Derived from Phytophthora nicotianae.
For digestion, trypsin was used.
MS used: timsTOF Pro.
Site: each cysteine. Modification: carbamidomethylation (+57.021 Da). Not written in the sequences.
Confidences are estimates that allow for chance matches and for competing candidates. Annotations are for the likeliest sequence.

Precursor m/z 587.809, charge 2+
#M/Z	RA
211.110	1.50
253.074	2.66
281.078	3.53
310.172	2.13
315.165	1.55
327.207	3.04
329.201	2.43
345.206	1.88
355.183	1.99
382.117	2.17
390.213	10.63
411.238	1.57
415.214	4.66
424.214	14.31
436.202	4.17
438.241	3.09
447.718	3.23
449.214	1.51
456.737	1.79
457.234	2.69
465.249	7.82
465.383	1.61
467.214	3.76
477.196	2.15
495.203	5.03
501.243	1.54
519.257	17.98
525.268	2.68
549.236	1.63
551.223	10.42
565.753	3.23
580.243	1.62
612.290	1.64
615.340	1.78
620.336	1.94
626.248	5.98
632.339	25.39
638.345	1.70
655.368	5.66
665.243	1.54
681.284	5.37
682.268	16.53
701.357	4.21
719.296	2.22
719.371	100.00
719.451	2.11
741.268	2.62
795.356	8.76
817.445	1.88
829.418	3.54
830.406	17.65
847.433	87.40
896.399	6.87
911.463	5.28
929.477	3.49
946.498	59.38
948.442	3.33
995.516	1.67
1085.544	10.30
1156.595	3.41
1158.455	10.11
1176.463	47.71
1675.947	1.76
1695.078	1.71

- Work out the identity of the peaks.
  390.213 y3; 519.257 y4; 632.339 y5; 719.371 y6; 847.433 y7; 424.214 y7++; 946.498 y8; 501.243 y4-H2O; 701.357 y6-H2O; 829.418 y7-H2O; 830.406 y7-NH3; 415.214 y7-H2O++; 929.477 y8-NH3; 211.110 b2-H2O; 310.172 b3-H2O; 438.241 b4-H2O; 525.268 b5-H2O; 638.345 b6-H2O; 315.165 int(VQS); 327.207 int(VVQ)

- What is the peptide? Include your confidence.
  EVVQSLEQSR
Confidence: confident, 99%
Close rivals: none close

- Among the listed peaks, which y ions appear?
  y3, y4, y5, y6, y7 and y8.

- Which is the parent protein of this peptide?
  Diacylglycerol O-acyltransferase 2 (AM588_10007510, A0A0W8DA48), residues 191 to 200; the same sequence is also encoded elsewhere (other genes: 2).

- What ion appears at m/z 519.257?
  What appears at m/z 519.257 is y4, namely the last 4 residues (EQSR), charge 1+.

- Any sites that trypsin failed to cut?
  No, none.